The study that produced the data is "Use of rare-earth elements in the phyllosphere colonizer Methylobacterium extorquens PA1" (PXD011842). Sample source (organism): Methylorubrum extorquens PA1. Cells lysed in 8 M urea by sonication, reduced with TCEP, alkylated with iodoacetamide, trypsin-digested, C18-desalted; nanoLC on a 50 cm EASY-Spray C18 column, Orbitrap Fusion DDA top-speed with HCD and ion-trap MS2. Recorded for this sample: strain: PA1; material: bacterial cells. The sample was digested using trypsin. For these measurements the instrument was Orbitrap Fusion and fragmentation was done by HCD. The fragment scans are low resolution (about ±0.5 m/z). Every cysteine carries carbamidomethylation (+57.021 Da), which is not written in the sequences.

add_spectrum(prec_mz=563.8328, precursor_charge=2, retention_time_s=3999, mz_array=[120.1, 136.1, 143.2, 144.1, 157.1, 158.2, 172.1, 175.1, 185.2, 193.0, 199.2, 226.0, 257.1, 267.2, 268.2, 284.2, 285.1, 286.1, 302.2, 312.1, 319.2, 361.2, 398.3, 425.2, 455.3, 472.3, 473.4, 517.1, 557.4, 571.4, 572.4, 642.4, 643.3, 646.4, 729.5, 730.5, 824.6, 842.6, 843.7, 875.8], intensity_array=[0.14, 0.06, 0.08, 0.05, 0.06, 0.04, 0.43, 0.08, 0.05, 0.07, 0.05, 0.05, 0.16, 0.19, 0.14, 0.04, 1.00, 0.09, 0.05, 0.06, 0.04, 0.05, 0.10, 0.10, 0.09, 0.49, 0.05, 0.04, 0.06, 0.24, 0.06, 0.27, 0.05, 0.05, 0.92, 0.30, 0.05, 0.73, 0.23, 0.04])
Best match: NGLLSAVPSLR 0.99
Mods: none
Theoretical neutral mass: 1125.6506 Da
Bond coverage: 7 of 10
Protein: RNA polymerase sigma factor (ecfG, A0A1S1P3C6)
Location: 74-84
Protein's organism: Methylorubrum extorquens
Order not shown by the fragments: N1-G2, P8-L10
Peak annotations:
175.1,y1
472.3,y4
571.4,y5
642.4,y6
729.5,y7
842.6,y8
172.1,b2
285.1,b3
398.3,b4
157.1,y1-H2O
455.3,y4-NH3
824.6,y8-H2O
267.2,b3-H2O
257.1,a3
473.4,y4 M+1
572.4,y5 M+1
643.3,y6 M+1
730.5,y7 M+1
843.7,y8 M+1